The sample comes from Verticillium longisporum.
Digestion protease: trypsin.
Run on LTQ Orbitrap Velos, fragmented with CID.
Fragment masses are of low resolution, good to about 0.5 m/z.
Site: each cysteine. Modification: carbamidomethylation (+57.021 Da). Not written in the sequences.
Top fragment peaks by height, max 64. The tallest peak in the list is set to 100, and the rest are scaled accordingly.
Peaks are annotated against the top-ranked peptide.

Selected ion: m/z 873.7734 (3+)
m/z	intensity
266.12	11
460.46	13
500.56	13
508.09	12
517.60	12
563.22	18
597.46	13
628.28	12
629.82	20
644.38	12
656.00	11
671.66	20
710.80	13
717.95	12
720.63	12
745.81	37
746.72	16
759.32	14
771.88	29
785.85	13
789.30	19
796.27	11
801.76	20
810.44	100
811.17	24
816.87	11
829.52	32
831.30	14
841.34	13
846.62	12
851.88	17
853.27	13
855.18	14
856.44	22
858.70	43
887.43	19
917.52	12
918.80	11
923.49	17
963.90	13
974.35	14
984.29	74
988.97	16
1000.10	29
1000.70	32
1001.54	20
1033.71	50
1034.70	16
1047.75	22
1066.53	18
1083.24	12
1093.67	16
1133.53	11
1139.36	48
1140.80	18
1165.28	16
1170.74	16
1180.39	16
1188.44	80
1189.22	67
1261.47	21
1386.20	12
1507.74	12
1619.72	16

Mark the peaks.
887.43 y8, 1000.70 y9 +I, 771.88 y14²⁺, 984.29 y17²⁺ +YFD, 1033.71 y18²⁺ +V, 1083.24 y19²⁺ +V, 1140.80 y20²⁺ +D, 831.30 y22³⁺ +PN, 1619.72 b15, 810.44 b15²⁺, 917.52 b17²⁺ +IT, 1139.36 b21²⁺, 1188.44 b22²⁺ +V, 1001.54 y9 iso1

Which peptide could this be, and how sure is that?
1) AGPNDVVYFDHGAYIITDTVQVPK: high, 99%